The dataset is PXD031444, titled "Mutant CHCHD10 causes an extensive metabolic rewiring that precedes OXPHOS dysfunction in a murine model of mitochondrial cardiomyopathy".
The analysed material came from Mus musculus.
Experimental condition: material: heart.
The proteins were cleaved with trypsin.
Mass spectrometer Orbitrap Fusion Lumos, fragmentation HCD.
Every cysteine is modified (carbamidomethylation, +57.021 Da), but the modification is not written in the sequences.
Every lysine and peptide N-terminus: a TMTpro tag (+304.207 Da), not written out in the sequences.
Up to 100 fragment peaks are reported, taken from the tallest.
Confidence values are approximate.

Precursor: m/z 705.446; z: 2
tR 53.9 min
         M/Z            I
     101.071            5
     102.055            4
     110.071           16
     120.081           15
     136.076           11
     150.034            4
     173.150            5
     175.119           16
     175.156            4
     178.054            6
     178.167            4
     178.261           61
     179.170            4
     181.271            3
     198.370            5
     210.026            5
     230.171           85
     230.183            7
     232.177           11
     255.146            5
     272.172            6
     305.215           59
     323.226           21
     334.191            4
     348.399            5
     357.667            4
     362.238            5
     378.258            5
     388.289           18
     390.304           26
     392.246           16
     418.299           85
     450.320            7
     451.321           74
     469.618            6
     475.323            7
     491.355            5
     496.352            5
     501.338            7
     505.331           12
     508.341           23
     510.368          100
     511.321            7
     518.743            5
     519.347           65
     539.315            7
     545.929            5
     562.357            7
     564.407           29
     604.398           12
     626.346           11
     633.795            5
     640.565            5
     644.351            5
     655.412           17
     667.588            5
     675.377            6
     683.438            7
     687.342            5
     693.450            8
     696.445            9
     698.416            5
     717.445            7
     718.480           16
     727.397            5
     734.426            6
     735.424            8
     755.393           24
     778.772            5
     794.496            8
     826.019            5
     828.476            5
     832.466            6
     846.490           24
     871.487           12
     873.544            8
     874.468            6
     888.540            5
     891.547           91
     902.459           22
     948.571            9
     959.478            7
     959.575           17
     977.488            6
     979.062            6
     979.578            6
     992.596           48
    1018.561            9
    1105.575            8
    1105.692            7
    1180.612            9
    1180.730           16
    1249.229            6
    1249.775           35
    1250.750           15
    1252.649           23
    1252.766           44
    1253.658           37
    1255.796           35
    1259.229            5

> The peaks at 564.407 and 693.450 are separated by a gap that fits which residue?
Gap of 129.043 observed, consistent with residue mass 129.043 for glutamate (E).

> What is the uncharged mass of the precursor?
Applying (m/z − 1.00728) × 2 yields 1408.877 Da.

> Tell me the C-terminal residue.
Lysine, symbol K.

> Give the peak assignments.
mz,ion
891.547,y(5)
418.299,b(1)
451.321,y(1)
519.347,b(2)
305.215,cleaved tag
992.596,y(6)
564.407,y(2)
390.304,a(1)
846.490,b(5)
959.575,b(6)
696.445,p-18^2
794.496,y(4)
693.450,y(3)
873.544,y(5)-18
717.445,b(4)
501.338,b(2)-18
828.476,b(5)-18
491.355,a(2)
102.055,Imm-E

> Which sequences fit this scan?
LTPTELK [confident, 99%]